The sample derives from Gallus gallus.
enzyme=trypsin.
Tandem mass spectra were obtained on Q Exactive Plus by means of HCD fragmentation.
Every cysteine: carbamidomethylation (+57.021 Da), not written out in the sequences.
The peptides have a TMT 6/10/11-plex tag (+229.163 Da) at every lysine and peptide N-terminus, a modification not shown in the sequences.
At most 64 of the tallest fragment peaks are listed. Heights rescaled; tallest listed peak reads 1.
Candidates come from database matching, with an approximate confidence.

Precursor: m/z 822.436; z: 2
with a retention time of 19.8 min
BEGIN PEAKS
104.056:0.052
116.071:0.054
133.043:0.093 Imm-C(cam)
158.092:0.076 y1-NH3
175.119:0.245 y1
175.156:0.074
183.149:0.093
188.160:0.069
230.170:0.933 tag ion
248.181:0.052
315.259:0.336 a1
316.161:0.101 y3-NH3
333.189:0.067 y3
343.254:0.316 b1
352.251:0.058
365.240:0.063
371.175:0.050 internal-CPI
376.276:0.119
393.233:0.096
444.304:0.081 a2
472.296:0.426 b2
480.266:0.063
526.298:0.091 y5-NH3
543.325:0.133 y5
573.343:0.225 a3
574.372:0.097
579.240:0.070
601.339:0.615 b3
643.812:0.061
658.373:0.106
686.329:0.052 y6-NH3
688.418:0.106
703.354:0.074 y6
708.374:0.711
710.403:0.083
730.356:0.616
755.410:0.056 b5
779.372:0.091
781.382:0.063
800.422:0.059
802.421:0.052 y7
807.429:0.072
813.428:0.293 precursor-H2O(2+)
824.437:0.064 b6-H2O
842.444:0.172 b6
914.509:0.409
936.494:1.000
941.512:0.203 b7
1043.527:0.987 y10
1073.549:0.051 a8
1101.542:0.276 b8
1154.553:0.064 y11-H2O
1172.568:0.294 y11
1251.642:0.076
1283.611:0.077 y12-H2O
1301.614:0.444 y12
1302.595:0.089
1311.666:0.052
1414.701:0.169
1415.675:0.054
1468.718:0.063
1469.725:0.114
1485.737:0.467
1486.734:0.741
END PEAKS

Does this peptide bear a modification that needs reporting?
None.

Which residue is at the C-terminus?
R (arginine).

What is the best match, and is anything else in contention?
IEEPGSVCPISAR
Probability correct: 0.99
Next best: -

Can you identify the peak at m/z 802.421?
At m/z 802.421: y7, corresponding to the last 7 residues (VCPISAR), charge 1+.

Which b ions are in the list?
b1, b2, b3, b5, b6, b7 and b8.

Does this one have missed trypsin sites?
Missed cleavages: none.